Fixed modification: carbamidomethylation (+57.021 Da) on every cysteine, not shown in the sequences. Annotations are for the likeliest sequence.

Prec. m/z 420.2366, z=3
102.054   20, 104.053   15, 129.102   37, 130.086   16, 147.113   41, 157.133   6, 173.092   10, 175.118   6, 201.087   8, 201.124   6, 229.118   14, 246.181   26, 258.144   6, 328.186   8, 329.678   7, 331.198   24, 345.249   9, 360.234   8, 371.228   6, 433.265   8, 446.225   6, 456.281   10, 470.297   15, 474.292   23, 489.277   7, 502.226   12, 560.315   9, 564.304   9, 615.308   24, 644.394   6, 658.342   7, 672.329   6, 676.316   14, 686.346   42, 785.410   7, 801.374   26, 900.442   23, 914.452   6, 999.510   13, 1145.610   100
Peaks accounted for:
147.113 y(1) +K
246.181 y(2) +V
345.249 y(3) +V
474.292 y(4) +E
644.394 y(6) +AV
1145.610 y(10)
201.124 b(2) +LS
615.308 b(5) +REE
686.346 b(6) +A
785.410 b(7) +V
914.452 b(8) +E
129.102 y(1)-H2O
130.086 y(1)-NH3
456.281 y(4)-H2O
564.304 y(10)-H2O^2
173.092 int. EA-CO
201.087 int. EA
229.118 int. VE
328.186 int. VEV
502.226 int. SREE
102.054 immonium E
Assignment: LSREEAVEVVK 99%
Formula: C54H95N15O19
Calculated monoisotopic mass: 1257.6929 Da
Precursor error: -3.9 ppm
Explained intensity: 67%
Bond coverage: 8 of 10
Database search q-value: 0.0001

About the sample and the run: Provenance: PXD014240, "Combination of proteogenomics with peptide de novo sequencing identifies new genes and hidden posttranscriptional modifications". The sample was sourced from Sordaria macrospora. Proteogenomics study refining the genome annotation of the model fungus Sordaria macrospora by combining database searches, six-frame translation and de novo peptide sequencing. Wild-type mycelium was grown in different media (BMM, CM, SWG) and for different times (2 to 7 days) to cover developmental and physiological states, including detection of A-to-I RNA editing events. Experimental condition: strain: R19027 (wild type); genotype: wild type; genome: PRJNA391581; material: mycelium; time: 7 days; medium: BMM liquid medium; method: trypsin digestion, pH 8. The peptides come from proteins digested with trypsin.